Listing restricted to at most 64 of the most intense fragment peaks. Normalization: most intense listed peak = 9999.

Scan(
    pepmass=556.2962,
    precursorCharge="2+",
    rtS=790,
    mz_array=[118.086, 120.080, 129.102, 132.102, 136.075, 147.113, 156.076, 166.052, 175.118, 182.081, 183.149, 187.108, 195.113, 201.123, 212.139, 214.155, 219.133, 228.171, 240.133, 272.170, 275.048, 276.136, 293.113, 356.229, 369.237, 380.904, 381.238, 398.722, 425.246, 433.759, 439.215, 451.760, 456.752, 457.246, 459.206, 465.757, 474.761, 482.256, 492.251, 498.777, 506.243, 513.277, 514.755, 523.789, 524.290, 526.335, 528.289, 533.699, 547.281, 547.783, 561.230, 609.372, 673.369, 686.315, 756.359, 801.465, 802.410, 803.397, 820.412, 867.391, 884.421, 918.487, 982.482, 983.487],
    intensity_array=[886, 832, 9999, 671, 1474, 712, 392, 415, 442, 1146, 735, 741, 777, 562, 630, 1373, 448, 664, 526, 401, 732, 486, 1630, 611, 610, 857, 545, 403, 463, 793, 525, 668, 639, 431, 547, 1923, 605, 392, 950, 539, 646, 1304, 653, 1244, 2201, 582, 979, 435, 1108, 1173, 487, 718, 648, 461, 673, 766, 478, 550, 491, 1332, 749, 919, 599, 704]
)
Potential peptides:
* KVQGLM[Oxidation]KEY	almost certain, 99%
Chemical formula: C49H82N12O15S; Calculated mass: 1110.5743 Da; Precursor error: +3.2 ppm; Matched intensity: 30%; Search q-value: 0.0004; Taxon: Homo sapiens; Measured neutral mass: 1110.578 Da; Stretches of unproven order: G4-L5
Ion assignments: {"136.075": "Y immonium", "182.081": "y1", "228.171": "b2", "293.113": "y2-H2O", "356.229": "b3", "439.215": "y3", "456.752": "b8-H2O²⁺", "457.246": "b8-NH3²⁺", "465.757": "b8²⁺", "492.251": "y8²⁺", "526.335": "b5", "547.783": "precursor-NH3²⁺", "609.372": "b6-CH4SO", "673.369": "b6", "756.359": "y6", "801.465": "b7", "867.391": "y7-NH3", "884.421": "y7", "983.487": "y8"}

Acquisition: Sample origin: Homo sapiens. Recorded for this sample: strain: LP-1; material: cell line MHC class I immunopeptides; extract: 20% acetonitrile C18 elution. The workflow contained no protease digestion step. Tandem mass spectra were obtained on Q Exactive by means of HCD fragmentation.